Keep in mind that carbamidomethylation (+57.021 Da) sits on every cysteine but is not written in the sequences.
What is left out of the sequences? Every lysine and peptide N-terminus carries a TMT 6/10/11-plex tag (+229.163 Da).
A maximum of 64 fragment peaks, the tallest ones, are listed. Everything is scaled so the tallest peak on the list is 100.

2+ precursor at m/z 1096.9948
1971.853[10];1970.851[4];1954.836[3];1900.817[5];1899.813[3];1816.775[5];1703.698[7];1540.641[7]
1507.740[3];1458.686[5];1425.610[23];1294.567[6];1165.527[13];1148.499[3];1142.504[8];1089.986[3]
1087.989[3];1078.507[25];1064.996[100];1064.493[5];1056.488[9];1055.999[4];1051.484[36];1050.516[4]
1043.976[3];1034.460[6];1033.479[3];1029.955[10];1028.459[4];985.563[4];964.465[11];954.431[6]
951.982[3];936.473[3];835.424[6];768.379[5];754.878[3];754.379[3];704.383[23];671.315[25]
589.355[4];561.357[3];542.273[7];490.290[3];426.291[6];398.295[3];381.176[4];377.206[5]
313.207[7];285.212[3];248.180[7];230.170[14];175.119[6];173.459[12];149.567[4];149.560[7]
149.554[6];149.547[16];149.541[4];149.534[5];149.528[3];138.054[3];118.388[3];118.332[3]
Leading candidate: M(+15.99)LYDMENPPADEYFGR
Confidence: near certain
Molecular formula: C94[13C]4H142N21[15N]O31S2
Theoretical neutral mass: 2191.9757 Da
Cleavages seen: 11 of 15
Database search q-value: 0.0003
Precursor neutral mass: 2191.975 Da
Fragment annotation:
y1+ 175.12
tag ion 230.17
b1+ 377.21
int(PPAD) 381.18
b2-CH4SO+ 426.29
b2+ 490.29
y4+ 542.27
b3-CH4SO+ 589.36
y5+ 671.32
b4-CH4SO+ 704.38
b4+ 768.38
b5-CH4SO+ 835.42
y8+ 954.43
b6-CH4SO+ 964.47
b6+ 1028.46
y9-H2O+ 1033.48
y9-NH3+ 1034.46
y9+ 1051.48
prec-CH4SO++ 1065.00
b7-CH4SO+ 1078.51
prec-H2O++ 1087.99
b7+ 1142.50
y10-NH3+ 1148.50
y10+ 1165.53
y11+ 1294.57
y12+ 1425.61
y13+ 1540.64
y14+ 1703.70
y15+ 1816.78

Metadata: Organism: Homo sapiens. Conditions of this sample: material: sperm from semen; clinical group: normal. enzyme=trypsin. The peptide ions were fragmented by HCD; the mass spectrometer was Orbitrap Fusion.